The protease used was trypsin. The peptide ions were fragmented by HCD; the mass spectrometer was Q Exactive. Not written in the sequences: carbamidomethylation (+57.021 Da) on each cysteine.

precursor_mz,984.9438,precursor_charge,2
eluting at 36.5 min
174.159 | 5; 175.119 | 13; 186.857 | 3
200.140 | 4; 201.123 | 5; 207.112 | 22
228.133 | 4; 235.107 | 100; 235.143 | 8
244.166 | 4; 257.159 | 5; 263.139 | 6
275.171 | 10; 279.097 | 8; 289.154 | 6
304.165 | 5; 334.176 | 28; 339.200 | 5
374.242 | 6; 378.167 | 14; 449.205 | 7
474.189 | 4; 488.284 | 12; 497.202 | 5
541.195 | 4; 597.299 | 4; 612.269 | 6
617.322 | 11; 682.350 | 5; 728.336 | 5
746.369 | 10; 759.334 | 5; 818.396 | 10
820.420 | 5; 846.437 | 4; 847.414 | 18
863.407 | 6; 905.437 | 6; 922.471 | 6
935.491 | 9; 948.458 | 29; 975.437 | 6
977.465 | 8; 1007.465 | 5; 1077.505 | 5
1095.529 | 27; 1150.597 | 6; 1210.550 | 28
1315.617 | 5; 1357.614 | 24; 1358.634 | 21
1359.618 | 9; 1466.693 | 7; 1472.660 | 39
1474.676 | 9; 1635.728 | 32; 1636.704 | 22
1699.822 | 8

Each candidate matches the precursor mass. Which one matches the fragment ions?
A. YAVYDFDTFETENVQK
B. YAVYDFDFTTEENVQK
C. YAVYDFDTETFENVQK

B fits best. Matched b and y ions by option: 14 for A, 16 for B and 13 for C.

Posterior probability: 99%
Annotation: 200.140 VQ-CO internal, 207.112 a2, 228.133 VQ internal, 235.107 b2, 235.143 VY-CO internal, 257.159 y2-H2O, 263.139 VY internal, 275.171 y2, 279.097 YD internal, 334.176 b3, 374.242 y3, 378.167 VYD internal, 449.205 AVYD internal, 488.284 y4, 541.195 YDFD internal, 612.269 b5, 617.322 y5, 746.369 y6, 759.334 b6, 847.414 y7, 948.458 y8, 1077.505 y9-H2O, 1095.529 y9, 1210.550 y10, 1357.614 y11, 1472.660 y12, 1635.728 y13